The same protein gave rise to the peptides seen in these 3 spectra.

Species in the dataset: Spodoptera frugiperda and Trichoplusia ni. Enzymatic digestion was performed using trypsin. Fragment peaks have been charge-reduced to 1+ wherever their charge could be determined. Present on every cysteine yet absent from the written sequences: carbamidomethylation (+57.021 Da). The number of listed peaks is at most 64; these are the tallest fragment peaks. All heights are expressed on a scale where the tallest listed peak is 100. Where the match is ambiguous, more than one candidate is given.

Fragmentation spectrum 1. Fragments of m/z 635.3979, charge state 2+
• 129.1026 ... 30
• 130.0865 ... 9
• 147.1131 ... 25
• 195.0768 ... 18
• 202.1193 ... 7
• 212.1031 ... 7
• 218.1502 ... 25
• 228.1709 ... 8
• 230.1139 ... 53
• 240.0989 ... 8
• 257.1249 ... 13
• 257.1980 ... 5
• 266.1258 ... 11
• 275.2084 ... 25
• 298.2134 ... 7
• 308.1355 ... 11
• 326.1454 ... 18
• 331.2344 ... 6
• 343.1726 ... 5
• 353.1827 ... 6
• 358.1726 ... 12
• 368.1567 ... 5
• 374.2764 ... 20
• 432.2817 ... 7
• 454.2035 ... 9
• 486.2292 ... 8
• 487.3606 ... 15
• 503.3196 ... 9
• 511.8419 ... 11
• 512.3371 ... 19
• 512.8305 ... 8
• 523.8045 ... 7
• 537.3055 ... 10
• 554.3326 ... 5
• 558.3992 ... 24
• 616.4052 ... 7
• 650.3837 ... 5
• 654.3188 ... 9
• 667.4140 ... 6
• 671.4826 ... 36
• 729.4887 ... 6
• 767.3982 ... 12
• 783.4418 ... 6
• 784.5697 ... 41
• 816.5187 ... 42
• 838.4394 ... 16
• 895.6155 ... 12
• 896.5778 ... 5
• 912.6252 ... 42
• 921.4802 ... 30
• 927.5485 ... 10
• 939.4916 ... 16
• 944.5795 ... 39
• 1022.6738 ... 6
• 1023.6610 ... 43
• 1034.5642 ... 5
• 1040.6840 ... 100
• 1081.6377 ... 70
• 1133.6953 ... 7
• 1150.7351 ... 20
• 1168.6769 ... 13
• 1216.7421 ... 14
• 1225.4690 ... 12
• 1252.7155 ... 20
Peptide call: TQQQLLAIVKK
Chance of being right: 0.99
Peak assignments:
• 129.1026 ... 30 <y1-H2O>
• 130.0865 ... 9 <y1-NH3>
• 147.1131 ... 25 <y1>
• 195.0768 ... 18 <n/a>
• 202.1193 ... 7 <a2>
• 212.1031 ... 7 <b2-H2O>
• 218.1502 ... 25 <n/a>
• 228.1709 ... 8 <internal VK>
• 230.1139 ... 53 <b2>
• 240.0989 ... 8 <n/a>
• 257.1249 ... 13 <internal QQ>
• 257.1980 ... 5 <y2-H2O>
• 266.1258 ... 11 <n/a>
• 275.2084 ... 25 <y2>
• 298.2134 ... 7 <internal LLA>
• 308.1355 ... 11 <n/a>
• 326.1454 ... 18 <n/a>
• 331.2344 ... 6 <n/a>
• 343.1726 ... 5 <n/a>
• 353.1827 ... 6 <n/a>
• 358.1726 ... 12 <b3>
• 368.1567 ... 5 <n/a>
• 374.2764 ... 20 <y3>
• 432.2817 ... 7 <n/a>
• 454.2035 ... 9 <n/a>
• 486.2292 ... 8 <b4>
• 487.3606 ... 15 <y4>
• 503.3196 ... 9 <n/a>
• 511.8419 ... 11 <n/a>
• 512.3371 ... 19 <y9-NH3++>
• 512.8305 ... 8 <n/a>
• 523.8045 ... 7 <n/a>
• 537.3055 ... 10 <n/a>
• 554.3326 ... 5 <n/a>
• 558.3992 ... 24 <y5>
• 616.4052 ... 7 <n/a>
• 650.3837 ... 5 <n/a>
• 654.3188 ... 9 <n/a>
• 667.4140 ... 6 <n/a>
• 671.4826 ... 36 <y6>
• 729.4887 ... 6 <n/a>
• 767.3982 ... 12 <n/a>
• 783.4418 ... 6 <b7>
• 784.5697 ... 41 <y7>
• 816.5187 ... 42 <n/a>
• 838.4394 ... 16 <n/a>
• 895.6155 ... 12 <n/a>
• 896.5778 ... 5 <n/a>
• 912.6252 ... 42 <y8>
• 921.4802 ... 30 <n/a>
• 927.5485 ... 10 <n/a>
• 939.4916 ... 16 <n/a>
• 944.5795 ... 39 <n/a>
• 1022.6738 ... 6 <n/a>
• 1023.6610 ... 43 <y9-NH3>
• 1034.5642 ... 5 <n/a>
• 1040.6840 ... 100 <y9>
• 1081.6377 ... 70 <n/a>
• 1133.6953 ... 7 <n/a>
• 1150.7351 ... 20 <n/a>
• 1168.6769 ... 13 <n/a>
• 1216.7421 ... 14 <n/a>
• 1225.4690 ... 12 <n/a>
• 1252.7155 ... 20 <n/a>

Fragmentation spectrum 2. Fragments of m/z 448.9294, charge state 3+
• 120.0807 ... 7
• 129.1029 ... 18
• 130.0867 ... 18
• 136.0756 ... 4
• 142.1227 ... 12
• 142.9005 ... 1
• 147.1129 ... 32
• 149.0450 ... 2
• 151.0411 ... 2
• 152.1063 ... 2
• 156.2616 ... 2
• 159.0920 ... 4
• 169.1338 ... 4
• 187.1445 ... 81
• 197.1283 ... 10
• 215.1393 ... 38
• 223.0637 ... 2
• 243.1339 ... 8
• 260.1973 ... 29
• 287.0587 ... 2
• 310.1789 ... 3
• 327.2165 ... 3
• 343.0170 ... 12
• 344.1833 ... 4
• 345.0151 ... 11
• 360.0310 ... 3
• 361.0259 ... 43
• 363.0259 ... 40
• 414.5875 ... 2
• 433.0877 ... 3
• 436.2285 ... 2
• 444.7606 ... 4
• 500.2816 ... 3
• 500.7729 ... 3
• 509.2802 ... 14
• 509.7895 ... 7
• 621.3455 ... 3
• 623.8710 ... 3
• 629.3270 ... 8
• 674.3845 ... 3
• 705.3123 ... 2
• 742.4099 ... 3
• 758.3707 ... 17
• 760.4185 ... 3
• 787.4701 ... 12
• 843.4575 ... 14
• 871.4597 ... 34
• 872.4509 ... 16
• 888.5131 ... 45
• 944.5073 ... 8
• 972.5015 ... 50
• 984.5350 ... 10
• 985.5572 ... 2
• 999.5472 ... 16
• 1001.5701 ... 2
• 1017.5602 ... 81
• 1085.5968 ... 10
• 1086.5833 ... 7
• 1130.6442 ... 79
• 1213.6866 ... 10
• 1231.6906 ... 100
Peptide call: ITLETLREEIK
Chance of being right: 0.99
Peak assignments:
• 120.0807 ... 7 <n/a>
• 129.1029 ... 18 <y1-H2O>
• 130.0867 ... 18 <y1-NH3>
• 136.0756 ... 4 <n/a>
• 142.1227 ... 12 <n/a>
• 142.9005 ... 1 <n/a>
• 147.1129 ... 32 <y1>
• 149.0450 ... 2 <n/a>
• 151.0411 ... 2 <n/a>
• 152.1063 ... 2 <n/a>
• 156.2616 ... 2 <n/a>
• 159.0920 ... 4 <n/a>
• 169.1338 ... 4 <n/a>
• 187.1445 ... 81 <a2>
• 197.1283 ... 10 <b2-H2O>
• 215.1393 ... 38 <b2>
• 223.0637 ... 2 <n/a>
• 243.1339 ... 8 <internal LE>
• 260.1973 ... 29 <y2>
• 287.0587 ... 2 <n/a>
• 310.1789 ... 3 <n/a>
• 327.2165 ... 3 <n/a>
• 343.0170 ... 12 <n/a>
• 344.1833 ... 4 <internal TLE>
• 345.0151 ... 11 <n/a>
• 360.0310 ... 3 <n/a>
• 361.0259 ... 43 <n/a>
• 363.0259 ... 40 <n/a>
• 414.5875 ... 2 <n/a>
• 433.0877 ... 3 <n/a>
• 436.2285 ... 2 <n/a>
• 444.7606 ... 4 <y7++>
• 500.2816 ... 3 <y8-H2O++>
• 500.7729 ... 3 <y8-NH3++>
• 509.2802 ... 14 <y8++>
• 509.7895 ... 7 <n/a>
• 621.3455 ... 3 <n/a>
• 623.8710 ... 3 <n/a>
• 629.3270 ... 8 <n/a>
• 674.3845 ... 3 <y5>
• 705.3123 ... 2 <n/a>
• 742.4099 ... 3 <n/a>
• 758.3707 ... 17 <n/a>
• 760.4185 ... 3 <n/a>
• 787.4701 ... 12 <y6>
• 843.4575 ... 14 <n/a>
• 871.4597 ... 34 <n/a>
• 872.4509 ... 16 <n/a>
• 888.5131 ... 45 <y7>
• 944.5073 ... 8 <n/a>
• 972.5015 ... 50 <n/a>
• 984.5350 ... 10 <n/a>
• 985.5572 ... 2 <n/a>
• 999.5472 ... 16 <y8-H2O>
• 1001.5701 ... 2 <n/a>
• 1017.5602 ... 81 <y8>
• 1085.5968 ... 10 <n/a>
• 1086.5833 ... 7 <n/a>
• 1130.6442 ... 79 <y9>
• 1213.6866 ... 10 <y10-H2O>
• 1231.6906 ... 100 <y10>

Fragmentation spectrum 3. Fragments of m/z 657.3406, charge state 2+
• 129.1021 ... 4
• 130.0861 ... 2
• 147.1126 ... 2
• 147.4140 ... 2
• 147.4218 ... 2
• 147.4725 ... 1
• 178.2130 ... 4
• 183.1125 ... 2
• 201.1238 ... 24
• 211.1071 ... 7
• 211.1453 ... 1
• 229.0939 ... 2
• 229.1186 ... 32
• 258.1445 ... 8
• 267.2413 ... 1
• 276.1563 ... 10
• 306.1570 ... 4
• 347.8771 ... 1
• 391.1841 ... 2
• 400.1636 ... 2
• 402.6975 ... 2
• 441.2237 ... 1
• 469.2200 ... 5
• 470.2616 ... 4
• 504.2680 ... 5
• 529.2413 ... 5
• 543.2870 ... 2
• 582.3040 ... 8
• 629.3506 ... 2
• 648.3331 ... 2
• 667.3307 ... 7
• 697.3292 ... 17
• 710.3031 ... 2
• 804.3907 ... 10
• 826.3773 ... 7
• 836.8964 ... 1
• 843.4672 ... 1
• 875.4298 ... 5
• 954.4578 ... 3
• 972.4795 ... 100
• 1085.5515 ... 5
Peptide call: EVIPAHYLDEK
Chance of being right: 0.99
Peak assignments:
• 129.1021 ... 4 <y1-H2O>
• 130.0861 ... 2 <y1-NH3>
• 147.1126 ... 2 <y1>
• 147.4140 ... 2 <n/a>
• 147.4218 ... 2 <n/a>
• 147.4725 ... 1 <n/a>
• 178.2130 ... 4 <n/a>
• 183.1125 ... 2 <n/a>
• 201.1238 ... 24 <a2>
• 211.1071 ... 7 <b2-H2O>
• 211.1453 ... 1 <internal IP>
• 229.0939 ... 2 <n/a>
• 229.1186 ... 32 <b2>
• 258.1445 ... 8 <y2-H2O>
• 267.2413 ... 1 <n/a>
• 276.1563 ... 10 <y2>
• 306.1570 ... 4 <internal PAH>
• 347.8771 ... 1 <n/a>
• 391.1841 ... 2 <y3>
• 400.1636 ... 2 <n/a>
• 402.6975 ... 2 <y6++>
• 441.2237 ... 1 <n/a>
• 469.2200 ... 5 <internal PAHY>
• 470.2616 ... 4 <n/a>
• 504.2680 ... 5 <y4>
• 529.2413 ... 5 <internal HYLD>
• 543.2870 ... 2 <y9++>
• 582.3040 ... 8 <internal PAHYL>
• 629.3506 ... 2 <n/a>
• 648.3331 ... 2 <p-H2O++>
• 667.3307 ... 7 <y5>
• 697.3292 ... 17 <internal PAHYLD>
• 710.3031 ... 2 <n/a>
• 804.3907 ... 10 <y6>
• 826.3773 ... 7 <n/a>
• 836.8964 ... 1 <n/a>
• 843.4672 ... 1 <n/a>
• 875.4298 ... 5 <y7>
• 954.4578 ... 3 <n/a>
• 972.4795 ... 100 <y8>
• 1085.5515 ... 5 <n/a>

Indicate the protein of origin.
S-adenosylmethionine synthase (LOC113500928, A0A7E5WAK9, Trichoplusia ni).

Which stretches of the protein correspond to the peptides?
ITLETLREEIK (221-231), EVIPAHYLDEK (237-247), TQQQLLAIVKK (349-359).

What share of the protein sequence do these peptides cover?
Coverage 8% (33/404 residues).